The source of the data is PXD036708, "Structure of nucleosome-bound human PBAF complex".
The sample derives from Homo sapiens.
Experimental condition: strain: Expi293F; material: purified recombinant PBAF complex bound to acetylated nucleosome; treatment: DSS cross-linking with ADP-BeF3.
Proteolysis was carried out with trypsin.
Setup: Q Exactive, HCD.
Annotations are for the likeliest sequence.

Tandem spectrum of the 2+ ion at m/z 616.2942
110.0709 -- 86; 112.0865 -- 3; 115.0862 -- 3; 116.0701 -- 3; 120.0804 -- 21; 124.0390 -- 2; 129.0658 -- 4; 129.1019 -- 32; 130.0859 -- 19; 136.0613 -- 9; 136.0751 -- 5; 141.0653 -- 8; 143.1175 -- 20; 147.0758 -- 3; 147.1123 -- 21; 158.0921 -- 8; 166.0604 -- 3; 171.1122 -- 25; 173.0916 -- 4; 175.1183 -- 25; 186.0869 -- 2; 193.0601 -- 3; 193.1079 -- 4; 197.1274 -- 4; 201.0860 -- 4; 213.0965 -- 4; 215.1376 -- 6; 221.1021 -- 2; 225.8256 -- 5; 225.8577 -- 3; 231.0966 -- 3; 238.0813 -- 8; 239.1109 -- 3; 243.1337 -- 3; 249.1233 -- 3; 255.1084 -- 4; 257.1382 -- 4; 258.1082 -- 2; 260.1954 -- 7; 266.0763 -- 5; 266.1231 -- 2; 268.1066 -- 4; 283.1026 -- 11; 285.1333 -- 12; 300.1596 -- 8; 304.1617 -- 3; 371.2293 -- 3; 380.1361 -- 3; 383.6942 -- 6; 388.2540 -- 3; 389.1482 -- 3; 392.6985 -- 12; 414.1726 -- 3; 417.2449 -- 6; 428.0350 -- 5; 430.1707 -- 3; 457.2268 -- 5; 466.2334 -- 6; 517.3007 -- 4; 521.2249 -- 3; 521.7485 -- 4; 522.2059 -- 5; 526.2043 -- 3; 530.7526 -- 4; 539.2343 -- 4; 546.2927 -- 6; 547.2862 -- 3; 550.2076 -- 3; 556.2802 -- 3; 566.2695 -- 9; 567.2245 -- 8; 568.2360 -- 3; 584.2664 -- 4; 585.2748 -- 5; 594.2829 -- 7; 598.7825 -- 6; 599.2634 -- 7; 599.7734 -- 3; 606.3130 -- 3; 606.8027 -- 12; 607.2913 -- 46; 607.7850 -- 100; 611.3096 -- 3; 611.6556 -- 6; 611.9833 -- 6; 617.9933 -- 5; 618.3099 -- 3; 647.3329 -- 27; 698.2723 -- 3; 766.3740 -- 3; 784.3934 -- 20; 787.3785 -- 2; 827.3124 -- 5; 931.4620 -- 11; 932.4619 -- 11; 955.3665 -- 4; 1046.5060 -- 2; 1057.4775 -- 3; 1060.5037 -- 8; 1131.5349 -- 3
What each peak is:
147.1123  y1+
260.1954  y2+
388.2540  y3+
517.3007  y4+
932.4619  y7+
1046.5060  y8+
186.0869  b1+
129.1019  y1-H2O+
130.0859  y1-NH3+
371.2293  y3-NH3+
283.1026  b2-NH3+
430.1707  b3-NH3+
567.2245  b4-NH3+
698.2723  b5-NH3+
827.3124  b6-NH3+
955.3665  b7-NH3+
158.0921  a1+
607.2913  precursor-H2O++
607.7850  precursor-NH3++
257.1382  int. FH-CO
258.1082  int. EQ
285.1333  int. FH
389.1482  int. MEQ
526.2043  int. HMEQ
110.0709  imm H
120.0804  imm F
Top hit: [+57.0215]-QNFHMEQLK, 75% / none of these, 25%
Observed mass: 1230.574 Da